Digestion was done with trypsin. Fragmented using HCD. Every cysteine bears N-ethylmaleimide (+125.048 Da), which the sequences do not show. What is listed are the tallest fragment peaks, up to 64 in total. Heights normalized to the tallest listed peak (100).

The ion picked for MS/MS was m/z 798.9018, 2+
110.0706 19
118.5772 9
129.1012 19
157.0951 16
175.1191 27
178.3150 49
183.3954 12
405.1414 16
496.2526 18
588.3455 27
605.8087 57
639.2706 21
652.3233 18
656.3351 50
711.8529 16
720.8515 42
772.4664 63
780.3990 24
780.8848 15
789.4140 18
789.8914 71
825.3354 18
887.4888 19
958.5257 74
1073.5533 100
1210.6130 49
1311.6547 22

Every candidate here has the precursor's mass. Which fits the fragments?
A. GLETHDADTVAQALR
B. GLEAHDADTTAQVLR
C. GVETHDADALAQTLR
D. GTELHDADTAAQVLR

Option: C; peptide: GVETHDADALAQTLR. Count the b and y ions that match: 2 for A, 2 for B, 15 for C and 2 for D.

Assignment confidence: secure
Assignments: 110.0706 imm H; 129.1012 a2; 157.0951 b2; 175.1191 y1; 588.3455 y5; 605.8087 y11++; 639.2706 b6; 656.3351 y12++; 711.8529 b14++; 720.8515 y13++; 772.4664 y7; 789.8914 precursor-H2O++; 825.3354 b8; 887.4888 y8; 958.5257 y9; 1073.5533 y10; 1210.6130 y11; 1311.6547 y12